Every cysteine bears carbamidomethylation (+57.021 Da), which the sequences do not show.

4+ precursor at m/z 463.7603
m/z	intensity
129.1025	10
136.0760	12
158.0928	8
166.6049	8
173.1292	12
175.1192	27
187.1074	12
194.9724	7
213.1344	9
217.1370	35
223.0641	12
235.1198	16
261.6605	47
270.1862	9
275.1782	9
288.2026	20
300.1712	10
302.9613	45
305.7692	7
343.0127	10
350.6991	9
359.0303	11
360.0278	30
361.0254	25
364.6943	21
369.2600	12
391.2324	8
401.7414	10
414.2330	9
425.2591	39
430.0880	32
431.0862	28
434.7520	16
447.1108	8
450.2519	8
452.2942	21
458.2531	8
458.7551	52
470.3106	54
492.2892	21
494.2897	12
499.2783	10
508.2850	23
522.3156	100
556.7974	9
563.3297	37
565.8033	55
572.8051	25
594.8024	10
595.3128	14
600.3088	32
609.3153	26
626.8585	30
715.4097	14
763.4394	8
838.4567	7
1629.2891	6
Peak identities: 175.1192: y1, 288.2026: y2, 425.2591: y3, 213.1344: y3++, 522.3156: y4, 261.6605: y4++, 594.8024: y10++, 369.2600: b3, 470.3106: b4, 458.7551: b8++, 508.2850: b9++, 565.8033: b10++, 609.3153: b11++, 158.0928: y1-NH3, 452.2942: b4-H2O, 275.1782: b5-H2O++, 499.2783: b9-H2O++, 556.7974: b10-H2O++, 600.3088: b11-H2O++, 235.1198: internal PH
Likeliest peptide: RVLTPPHDVDSLPHLR (secure, 99%)
PTMs: none
Molecular formula: C82H134N26O23
Calculated monoisotopic mass: 1851.0115 Da
Mass error: +0.3 ppm
Share of listed intensity explained: 50%
Backbone bonds with an ion: 11 of 15
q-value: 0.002
Taxon: Homo sapiens
Cleavage: one end was not made by the enzyme

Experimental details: Organism: Homo sapiens. Digestion: trypsin. Fragmentation was carried out by HCD, with Q Exactive HF as the instrument.